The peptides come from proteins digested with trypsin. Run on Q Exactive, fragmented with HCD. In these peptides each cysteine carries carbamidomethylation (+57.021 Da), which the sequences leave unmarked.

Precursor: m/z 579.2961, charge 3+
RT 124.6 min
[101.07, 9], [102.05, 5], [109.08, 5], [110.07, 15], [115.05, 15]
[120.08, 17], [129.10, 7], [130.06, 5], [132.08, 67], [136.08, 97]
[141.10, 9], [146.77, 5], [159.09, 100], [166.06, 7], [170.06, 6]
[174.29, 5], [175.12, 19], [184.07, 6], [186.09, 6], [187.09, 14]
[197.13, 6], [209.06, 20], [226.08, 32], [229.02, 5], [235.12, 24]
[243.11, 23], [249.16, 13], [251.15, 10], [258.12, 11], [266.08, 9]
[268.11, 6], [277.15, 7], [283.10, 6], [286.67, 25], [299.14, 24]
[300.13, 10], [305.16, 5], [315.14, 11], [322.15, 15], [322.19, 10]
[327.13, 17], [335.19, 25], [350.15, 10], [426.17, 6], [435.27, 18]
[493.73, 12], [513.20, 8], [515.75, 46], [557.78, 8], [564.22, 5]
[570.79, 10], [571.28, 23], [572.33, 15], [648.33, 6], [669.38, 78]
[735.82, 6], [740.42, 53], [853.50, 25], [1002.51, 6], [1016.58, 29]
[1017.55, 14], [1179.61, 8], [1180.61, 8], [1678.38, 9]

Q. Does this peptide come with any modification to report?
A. No, none.

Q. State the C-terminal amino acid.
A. Arginine [R].

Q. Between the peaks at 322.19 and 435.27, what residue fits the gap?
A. A difference of 113.08 is observed; it matches leucine or isoleucine (L/I), residue mass 113.08.

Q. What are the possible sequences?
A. NQGAWYYLAPHLFR
P(correct): 99%

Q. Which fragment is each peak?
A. 101.07 -> Q immonium, 110.07 -> H immonium, 120.08 -> F immonium, 136.08 -> Y immonium, 159.09 -> W immonium, 175.12 -> y1, 186.09 -> internal-QG, 226.08 -> b2-NH3, 235.12 -> internal-PH, 243.11 -> b2, 249.16 -> internal-YL-CO, 251.15 -> internal-HL, 258.12 -> internal-AW, 277.15 -> internal-YL, 283.10 -> b3-NH3, 286.67 -> y4^2, 299.14 -> internal-YY-CO, 300.13 -> b3, 305.16 -> y2-NH3, 315.14 -> internal-GAW, 322.15 -> internal-WY-CO, 322.19 -> y2, 327.13 -> internal-YY, 335.19 -> y5^2, 350.15 -> internal-WY, 435.27 -> y3, 572.33 -> y4, 669.38 -> y5, 740.42 -> y6, 853.50 -> y7, 1016.58 -> y8

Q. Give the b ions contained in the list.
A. b2 and b3.

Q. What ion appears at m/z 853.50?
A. The ion y7 accounts for m/z 853.50: the last 7 residues (LAPHLFR), charge 1+.